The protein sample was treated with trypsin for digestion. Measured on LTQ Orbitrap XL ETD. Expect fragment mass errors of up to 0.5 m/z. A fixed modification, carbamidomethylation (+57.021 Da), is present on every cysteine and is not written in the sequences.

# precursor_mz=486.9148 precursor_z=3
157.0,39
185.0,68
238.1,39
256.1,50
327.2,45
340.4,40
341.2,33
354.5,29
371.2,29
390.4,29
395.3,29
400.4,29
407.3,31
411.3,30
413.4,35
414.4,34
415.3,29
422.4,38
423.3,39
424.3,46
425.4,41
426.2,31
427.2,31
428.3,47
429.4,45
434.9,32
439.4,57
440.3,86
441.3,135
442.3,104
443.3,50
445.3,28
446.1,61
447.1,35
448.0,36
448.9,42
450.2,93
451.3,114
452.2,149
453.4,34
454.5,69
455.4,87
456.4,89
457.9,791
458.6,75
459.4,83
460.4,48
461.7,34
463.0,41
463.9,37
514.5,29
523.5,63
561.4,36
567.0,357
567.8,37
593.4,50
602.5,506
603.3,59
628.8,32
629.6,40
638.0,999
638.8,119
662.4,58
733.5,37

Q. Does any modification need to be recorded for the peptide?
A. No reportable modification.

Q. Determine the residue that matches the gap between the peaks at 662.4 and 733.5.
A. It works out to 71.1, which fits alanine (A) (residue mass 71.0).

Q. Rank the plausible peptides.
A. SPAASNPTATSGNKR
Estimated confidence: 99%

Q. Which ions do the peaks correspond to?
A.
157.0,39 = ?
185.0,68 = b(2)
238.1,39 = ?
256.1,50 = b(3)
327.2,45 = b(4)
340.4,40 = ?
341.2,33 = ?
354.5,29 = ?
371.2,29 = ?
390.4,29 = ?
395.3,29 = ?
400.4,29 = ?
407.3,31 = ?
411.3,30 = ?
413.4,35 = ?
414.4,34 = ?
415.3,29 = ?
422.4,38 = ?
423.3,39 = ?
424.3,46 = ?
425.4,41 = ?
426.2,31 = ?
427.2,31 = ?
428.3,47 = ?
429.4,45 = ?
434.9,32 = ?
439.4,57 = ?
440.3,86 = ?
441.3,135 = ?
442.3,104 = ?
443.3,50 = ?
445.3,28 = ?
446.1,61 = ?
447.1,35 = ?
448.0,36 = ?
448.9,42 = ?
450.2,93 = ?
451.3,114 = ?
452.2,149 = ?
453.4,34 = ?
454.5,69 = ?
455.4,87 = ?
456.4,89 = y(4)-H2O
457.9,791 = ?
458.6,75 = ?
459.4,83 = ?
460.4,48 = ?
461.7,34 = ?
463.0,41 = ?
463.9,37 = ?
514.5,29 = ?
523.5,63 = ?
561.4,36 = y(5)
567.0,357 = y(11)++
567.8,37 = ?
593.4,50 = ?
602.5,506 = y(12)++
603.3,59 = ?
628.8,32 = ?
629.6,40 = ?
638.0,999 = y(13)++
638.8,119 = ?
662.4,58 = y(6)
733.5,37 = y(7)